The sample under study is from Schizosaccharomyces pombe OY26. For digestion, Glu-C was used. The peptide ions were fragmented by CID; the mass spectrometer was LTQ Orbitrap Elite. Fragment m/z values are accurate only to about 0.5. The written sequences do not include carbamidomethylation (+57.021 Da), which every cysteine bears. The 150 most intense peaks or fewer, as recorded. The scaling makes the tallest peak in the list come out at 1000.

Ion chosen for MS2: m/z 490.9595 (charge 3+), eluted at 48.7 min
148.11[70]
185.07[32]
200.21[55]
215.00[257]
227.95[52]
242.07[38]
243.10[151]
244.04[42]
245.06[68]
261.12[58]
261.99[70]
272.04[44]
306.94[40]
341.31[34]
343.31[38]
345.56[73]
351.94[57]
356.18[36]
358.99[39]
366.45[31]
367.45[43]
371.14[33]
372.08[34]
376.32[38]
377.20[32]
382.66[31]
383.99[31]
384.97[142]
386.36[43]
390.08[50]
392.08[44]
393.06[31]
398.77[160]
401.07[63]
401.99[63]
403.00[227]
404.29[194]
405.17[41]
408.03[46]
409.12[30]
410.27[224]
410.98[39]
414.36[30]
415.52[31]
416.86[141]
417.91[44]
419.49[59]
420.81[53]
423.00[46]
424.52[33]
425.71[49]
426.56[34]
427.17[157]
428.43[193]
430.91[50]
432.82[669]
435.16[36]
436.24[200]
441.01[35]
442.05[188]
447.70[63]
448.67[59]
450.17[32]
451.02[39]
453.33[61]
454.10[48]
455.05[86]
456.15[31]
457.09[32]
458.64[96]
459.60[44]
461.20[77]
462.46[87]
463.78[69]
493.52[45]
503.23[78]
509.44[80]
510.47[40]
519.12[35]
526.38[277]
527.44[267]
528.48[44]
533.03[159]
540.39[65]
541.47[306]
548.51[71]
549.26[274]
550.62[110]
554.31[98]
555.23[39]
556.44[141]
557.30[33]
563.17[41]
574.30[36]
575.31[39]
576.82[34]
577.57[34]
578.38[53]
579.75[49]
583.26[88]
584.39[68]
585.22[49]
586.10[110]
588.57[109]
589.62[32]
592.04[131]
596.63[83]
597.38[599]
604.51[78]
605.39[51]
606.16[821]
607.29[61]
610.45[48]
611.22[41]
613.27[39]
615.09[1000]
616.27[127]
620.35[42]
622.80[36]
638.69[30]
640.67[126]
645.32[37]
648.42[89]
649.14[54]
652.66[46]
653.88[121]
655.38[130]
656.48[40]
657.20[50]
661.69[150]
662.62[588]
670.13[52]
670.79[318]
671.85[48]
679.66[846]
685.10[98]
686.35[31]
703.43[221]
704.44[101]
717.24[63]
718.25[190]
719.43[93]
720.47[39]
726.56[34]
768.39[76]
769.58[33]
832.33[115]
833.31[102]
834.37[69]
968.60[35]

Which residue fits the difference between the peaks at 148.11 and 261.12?
The gap equals 113.01 and corresponds to leucine or isoleucine (L/I), which has a residue mass of 113.08.

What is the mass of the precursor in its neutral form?
1469.857 Da, the result of (m/z minus 1.00728) times 3.

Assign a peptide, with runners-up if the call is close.
#1 IEQRLKSIKNIE, 99%

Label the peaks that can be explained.
615.09 (y10++) | 679.66 (y11++) | 606.16 (b10++) | 662.62 (b11++) | 549.26 (b9++) | 703.43 (y6+) | 428.43 (b7++) | 243.10 (b2+ or y2-H2O+) | 384.97 (b6++) | 704.44 (y6+ iso1) | 503.23 (y4+) | 148.11 (y1+) | 261.12 (y2+) | 968.60 (b8+) | 371.14 (b3+)

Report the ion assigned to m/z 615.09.
At m/z 615.09: y10++, corresponding to the last 10 residues (QRLKSIKNIE), charge 2+.

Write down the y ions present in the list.
y1, y2, y4, y6, y10 and y11.